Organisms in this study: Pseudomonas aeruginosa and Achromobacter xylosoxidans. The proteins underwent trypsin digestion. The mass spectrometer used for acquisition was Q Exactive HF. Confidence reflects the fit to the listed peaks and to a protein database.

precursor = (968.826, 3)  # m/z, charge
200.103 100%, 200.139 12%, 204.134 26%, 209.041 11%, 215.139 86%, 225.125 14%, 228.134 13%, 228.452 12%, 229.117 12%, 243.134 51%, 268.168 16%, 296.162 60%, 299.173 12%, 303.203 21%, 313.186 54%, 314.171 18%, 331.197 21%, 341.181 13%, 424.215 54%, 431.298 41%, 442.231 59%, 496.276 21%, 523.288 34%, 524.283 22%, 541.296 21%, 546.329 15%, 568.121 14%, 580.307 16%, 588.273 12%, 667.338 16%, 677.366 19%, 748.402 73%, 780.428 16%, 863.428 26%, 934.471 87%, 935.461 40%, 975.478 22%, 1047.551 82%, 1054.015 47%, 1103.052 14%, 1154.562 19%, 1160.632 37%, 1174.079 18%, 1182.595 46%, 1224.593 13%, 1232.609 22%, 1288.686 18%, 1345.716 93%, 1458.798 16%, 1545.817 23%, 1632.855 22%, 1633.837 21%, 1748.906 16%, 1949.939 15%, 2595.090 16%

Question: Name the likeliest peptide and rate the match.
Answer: EIAQVGSISANSDSSIGQIIADAMDKVGK
Confidence in the match: 99%

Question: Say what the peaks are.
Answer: 200.103 -> int. AQ, 200.139 -> int. QV-CO, 204.134 -> y_2, 215.139 -> a_2, 225.125 -> b_2-H2O, 228.134 -> int. QV, 243.134 -> b_2, 296.162 -> b_3-H2O, 299.173 -> int. AQV, 303.203 -> y_3, 313.186 -> int. IAQ, 314.171 -> b_3, 424.215 -> b_4-H2O, 431.298 -> y_4, 442.231 -> b_4, 523.288 -> b_5-H2O, 524.283 -> y_10 2+, 541.296 -> b_5, 546.329 -> y_5, 580.307 -> b_6-H2O, 667.338 -> b_7-H2O, 677.366 -> y_6, 748.402 -> y_7, 780.428 -> b_8-H2O, 863.428 -> y_8, 934.471 -> y_9, 1047.551 -> y_10, 1054.015 -> y_21 2+, 1160.632 -> y_11, 1174.079 -> y_24-NH3 2+, 1182.595 -> y_24 2+, 1288.686 -> y_12, 1345.716 -> y_13, 1458.798 -> y_14, 1545.817 -> y_15, 1632.855 -> y_16